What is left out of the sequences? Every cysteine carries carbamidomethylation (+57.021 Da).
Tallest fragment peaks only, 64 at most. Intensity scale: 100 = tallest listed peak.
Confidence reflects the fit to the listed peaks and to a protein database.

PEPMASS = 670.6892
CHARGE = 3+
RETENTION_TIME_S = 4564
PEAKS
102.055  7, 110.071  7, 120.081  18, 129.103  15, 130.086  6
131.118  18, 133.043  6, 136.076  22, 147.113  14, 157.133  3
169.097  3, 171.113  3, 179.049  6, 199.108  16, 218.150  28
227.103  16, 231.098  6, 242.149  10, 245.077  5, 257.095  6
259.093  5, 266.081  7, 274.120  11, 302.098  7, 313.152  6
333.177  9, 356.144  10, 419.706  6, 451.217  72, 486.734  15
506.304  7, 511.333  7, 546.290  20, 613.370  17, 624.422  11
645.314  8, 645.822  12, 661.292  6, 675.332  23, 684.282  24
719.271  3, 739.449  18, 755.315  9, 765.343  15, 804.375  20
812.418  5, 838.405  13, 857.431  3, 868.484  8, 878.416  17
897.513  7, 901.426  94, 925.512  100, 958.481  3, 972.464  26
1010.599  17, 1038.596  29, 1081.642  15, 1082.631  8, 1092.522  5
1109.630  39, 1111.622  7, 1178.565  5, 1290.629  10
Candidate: IRQLIDEGIAPEEGGVDAK [0.99]
Modified residues: none
Molecular formula: C86H144N24O31
Calculated monoisotopic mass: 2009.0429 Da
Precursor error: +1.4 ppm
Explained intensity: 70%
Backbone bonds with an ion: 13 of 18
Taxon: Homo sapiens
Measured neutral mass: 2009.046 Da
Marked peaks: 925.51 b8, 901.43 y9, 451.22 y9^2+, 1109.63 b10, 1038.60 b9, 218.15 y2, 972.46 y10, 675.33 y7, 804.38 y8, 546.29 y6, 739.45 b6, 1010.60 a9, 227.10 int PE, 199.11 int PE-28, 1081.64 a10, 129.10 y1-18, 486.73 y10^2+, 147.11 y1, 624.42 b5, 356.14 int PEE, 242.15 int QL, 333.18 y3, 868.48 b7, 302.10 int DEG, 511.33 b4, 102.06 E immonium, 897.51 a8, 231.10 int EE-28, 130.09 y1-17, 259.09 int EE, 245.08 int DE, 169.10 int AP, 171.11 int GI

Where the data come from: The sample was prepared from Homo sapiens. Conditions of this sample: method: Q Exactive, LC-MS/MS. Proteolysis: trypsin. Note that fragmentation was by HCD.